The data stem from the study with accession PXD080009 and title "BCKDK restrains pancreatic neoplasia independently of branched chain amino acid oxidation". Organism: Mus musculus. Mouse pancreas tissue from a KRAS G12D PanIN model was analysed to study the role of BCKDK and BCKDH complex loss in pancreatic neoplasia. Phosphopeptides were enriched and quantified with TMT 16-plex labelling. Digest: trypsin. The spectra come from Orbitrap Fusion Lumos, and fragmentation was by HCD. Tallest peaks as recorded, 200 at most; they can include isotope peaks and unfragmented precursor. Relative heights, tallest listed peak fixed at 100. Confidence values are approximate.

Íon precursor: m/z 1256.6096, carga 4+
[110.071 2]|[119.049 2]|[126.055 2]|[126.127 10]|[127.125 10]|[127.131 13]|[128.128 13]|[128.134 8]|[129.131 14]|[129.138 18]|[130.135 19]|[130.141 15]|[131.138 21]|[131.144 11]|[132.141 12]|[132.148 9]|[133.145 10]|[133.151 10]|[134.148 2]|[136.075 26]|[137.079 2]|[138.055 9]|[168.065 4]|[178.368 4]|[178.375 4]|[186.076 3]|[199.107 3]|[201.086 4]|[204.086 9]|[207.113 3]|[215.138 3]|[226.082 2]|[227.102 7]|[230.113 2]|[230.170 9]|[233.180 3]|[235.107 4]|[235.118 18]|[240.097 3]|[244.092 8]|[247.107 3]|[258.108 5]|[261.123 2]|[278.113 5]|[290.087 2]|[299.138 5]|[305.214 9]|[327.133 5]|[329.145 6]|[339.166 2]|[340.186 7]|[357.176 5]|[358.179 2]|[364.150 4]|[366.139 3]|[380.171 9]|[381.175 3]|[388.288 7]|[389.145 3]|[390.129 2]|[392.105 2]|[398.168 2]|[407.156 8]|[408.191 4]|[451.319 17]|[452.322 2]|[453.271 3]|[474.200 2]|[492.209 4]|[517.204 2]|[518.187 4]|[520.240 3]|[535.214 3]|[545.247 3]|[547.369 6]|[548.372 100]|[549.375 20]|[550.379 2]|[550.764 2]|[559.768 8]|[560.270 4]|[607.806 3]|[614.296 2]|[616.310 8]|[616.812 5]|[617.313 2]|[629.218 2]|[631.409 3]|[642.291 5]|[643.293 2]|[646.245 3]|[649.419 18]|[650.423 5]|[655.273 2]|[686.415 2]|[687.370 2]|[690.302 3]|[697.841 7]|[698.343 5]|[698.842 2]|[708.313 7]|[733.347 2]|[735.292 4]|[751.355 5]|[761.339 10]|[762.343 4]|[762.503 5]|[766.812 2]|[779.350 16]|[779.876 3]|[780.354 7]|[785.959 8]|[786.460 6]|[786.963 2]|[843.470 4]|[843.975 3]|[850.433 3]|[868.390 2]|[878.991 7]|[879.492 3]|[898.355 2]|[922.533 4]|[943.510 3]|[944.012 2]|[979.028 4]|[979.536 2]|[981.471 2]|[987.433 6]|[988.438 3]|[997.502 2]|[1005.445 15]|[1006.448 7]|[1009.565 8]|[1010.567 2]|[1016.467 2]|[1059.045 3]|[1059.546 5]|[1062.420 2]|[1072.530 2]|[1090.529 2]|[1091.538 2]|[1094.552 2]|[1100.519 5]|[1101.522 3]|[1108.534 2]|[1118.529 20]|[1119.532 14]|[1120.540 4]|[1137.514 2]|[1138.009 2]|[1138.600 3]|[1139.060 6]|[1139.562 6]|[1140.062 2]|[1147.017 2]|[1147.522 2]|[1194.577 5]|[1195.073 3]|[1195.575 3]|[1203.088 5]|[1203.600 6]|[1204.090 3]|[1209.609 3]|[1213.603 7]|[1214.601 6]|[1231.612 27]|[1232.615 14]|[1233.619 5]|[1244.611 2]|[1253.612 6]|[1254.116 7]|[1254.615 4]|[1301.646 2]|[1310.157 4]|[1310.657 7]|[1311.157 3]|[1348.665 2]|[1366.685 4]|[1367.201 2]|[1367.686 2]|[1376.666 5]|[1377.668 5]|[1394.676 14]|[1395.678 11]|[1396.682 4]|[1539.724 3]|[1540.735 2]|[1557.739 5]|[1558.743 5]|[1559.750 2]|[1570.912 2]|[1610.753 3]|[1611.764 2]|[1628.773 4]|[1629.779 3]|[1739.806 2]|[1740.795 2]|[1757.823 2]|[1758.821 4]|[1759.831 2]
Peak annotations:
548.372  y2
1231.612  b10
136.075  imm Y
131.138  reporter ion
1118.529  b9
549.375  y2 13C
130.135  reporter ion
235.118  b2
649.419  y3
129.138  reporter ion
451.319  y1
779.350  b6
1005.445  b8
130.141  reporter ion
129.131  reporter ion
1394.676  b11
1119.532  b9 13C
1232.615  b10 13C
127.131  reporter ion
128.128  reporter ion
132.141  reporter ion
1395.678  b11 13C
131.144  reporter ion
761.339  b6-H2O
126.127  reporter ion
133.145  reporter ion
127.125  reporter ion
133.151  reporter ion
380.171  b3-H2O
132.148  reporter ion
305.214  whole tag
616.310  b10^2
244.092  internal NE
785.959  y8^2
1009.565  y6
128.134  reporter ion
559.768  b9^2
407.156  internal YNE
780.354  b6 13C
1310.657  y17^2 13C
1254.116  y16^2 13C
340.186  internal PEL
1213.603  b10-H2O
227.102  internal PE
1006.448  b8 13C
878.991  y10^2
697.841  b11^2
708.313  b5
1253.612  y16^2
1214.601  b10-H2O 13C
786.460  y8^2 13C
1139.562  y14^2 13C
987.433  b8-H2O
1139.060  y14^2
1203.600  y15^2 13C
329.145  internal AEQ
616.812  b10^2 13C
642.291  internal PYFYA
762.503  y4
1100.519  b9-H2O
1377.668  b11-H2O 13C
1376.666  b11-H2O
357.176  internal NEI
1557.739  b12
1233.619  b10 13C2
1059.546  y13^2 13C
698.343  b11^2 13C
278.113  internal YN
1203.088  y15^2
1558.743  b12 13C
327.133  internal YY
299.138  internal YY-CO
751.355  a6
1194.577  y15-NH3^2
650.423  y3 13C
258.108  internal EQ
201.086  internal AE
1628.773  b13
1254.615  y16^2 13C2
1310.157  y17^2
979.028  y12^2
364.150  internal YAE
235.107  internal YA
762.343  b6-H2O 13C
560.270  b9^2 13C
1366.685  y18^2
408.191  internal PYF
1120.540  b9 13C2
492.209  internal YAEQ
1396.682  b11 13C2
922.533  y5
843.470  y9^2
1758.821  b14 13C
1101.522  b9-H2O 13C
943.510  y11^2
1629.779  b13 13C
535.214  internal EQYN
879.492  y10^2 13C
1195.073  y15-NH3^2 13C
381.175  b3-H2O 13C
453.271  internal PELL
240.097  internal EQ-H2O
690.302  b5-H2O
199.107  internal TP
1059.045  y13^2
1610.753  b13-H2O
988.438  b8-H2O 13C
1311.157  y17^2 13C2
1195.575  y15-NH3^2 13C2
389.145  internal YNE-H2O
1138.600  y7
207.113  internal YA-CO
1539.724  b12-H2O
631.409  y3-H2O
215.138  internal LT
545.247  b4
843.975  y9^2 13C
520.240  internal YNEI
1140.062  y14^2 13C2
474.200  internal YFY
261.123  internal PY
1611.764  b13-H2O 13C
698.842  b11^2 13C2
550.764  b9-H2O^2
1570.912  y8
1740.795  b14-H2O 13C
1757.823  b14
1739.806  b14-H2O
452.322  y1 13C
230.113  internal TQ
1016.467  b16-NH3^2
979.536  y12^2 13C
1010.567  y6 13C
944.012  y11^2 13C
1301.646  y17-NH3^2
226.082  internal NE-H2O
1559.750  b12 13C2
786.963  y8^2 13C2
134.148  reporter ion
392.105  internal C(cam)C(cam)A
1540.735  b12-H2O 13C
550.379  y2 13C2
1090.529  a9
358.179  internal NEI 13C
1759.831  b14 13C2
617.313  b10^2 13C2
1137.514  b18-H2O^2
643.293  internal PYFYA 13C
110.071  imm H
398.168  internal YYA
1091.538  a9 13C
339.166  internal NEI-H2O
1138.009  b18-H2O^2 13C
1244.611  y16-H2O^2
137.079  imm Y 13C
Peptide matches:
#1 HPYFYAPELLYYAEQYNEILTQC(cam)C(cam)AEADK(tmtpro)ESC(cam)LTPK(tmtpro), secure, 99%
PTMs: carbamidomethylation on C23, carbamidomethylation on C24, a TMTpro tag on K29, carbamidomethylation on C32 and a TMTpro tag on K36
Calculated monoisotopic mass: 5022.4051 Da
Precursor mass error: +0.8 ppm
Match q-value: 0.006
Source protein: Albumin (Alb, P07724)
Protein positions: 170-205
Organism: Mus musculus
Residues the ladder does not order: H1-P2, Y3-F4, P7-E8, Q15-E18